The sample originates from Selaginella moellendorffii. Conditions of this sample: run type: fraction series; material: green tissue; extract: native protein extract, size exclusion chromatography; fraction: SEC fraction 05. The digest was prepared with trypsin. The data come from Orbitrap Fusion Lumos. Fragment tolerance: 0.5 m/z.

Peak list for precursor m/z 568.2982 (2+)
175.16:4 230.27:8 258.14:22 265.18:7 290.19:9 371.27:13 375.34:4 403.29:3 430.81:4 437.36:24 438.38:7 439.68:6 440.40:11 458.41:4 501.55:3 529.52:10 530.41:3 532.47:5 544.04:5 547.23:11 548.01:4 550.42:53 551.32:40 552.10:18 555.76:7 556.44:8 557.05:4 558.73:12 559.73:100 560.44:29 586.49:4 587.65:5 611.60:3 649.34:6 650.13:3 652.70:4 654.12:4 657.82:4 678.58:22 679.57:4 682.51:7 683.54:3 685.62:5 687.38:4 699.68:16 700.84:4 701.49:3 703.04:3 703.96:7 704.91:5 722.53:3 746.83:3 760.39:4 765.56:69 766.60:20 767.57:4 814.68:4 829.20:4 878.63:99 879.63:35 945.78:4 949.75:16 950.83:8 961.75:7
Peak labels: 175.16 y1 | 290.19 y2 | 437.36 y3 | 550.42 y4 | 678.58 y5 | 765.56 y6 | 878.63 y7 | 949.75 y8 | 258.14 b2 | 371.27 b3 | 458.41 b4 | 586.49 b5 | 699.68 b6 | 961.75 b8 | 532.47 y4-H2O | 440.40 b4-H2O | 682.51 b6-NH3 | 230.27 a2 | 559.73 p-H2O^2 | 438.38 y3 isotope | 679.57 y5 isotope | 683.54 b6-NH3 isotope | 700.84 b6 isotope | 766.60 y6 isotope | 879.63 y7 isotope | 950.83 y8 isotope
Interpretation: WALSQLFDR
Confidence in the match: 0.99
Monoisotopic mass: 1134.5822 Da; Error: -0.3 ppm; Backbone bonds with an ion: 8 of 8; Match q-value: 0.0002; Source protein: Alpha-1,3-mannosyl-glycoprotein 2-beta-N-acetylglucosaminyltransferase (GntI, D8S8W9); Organism: Selaginella moellendorffii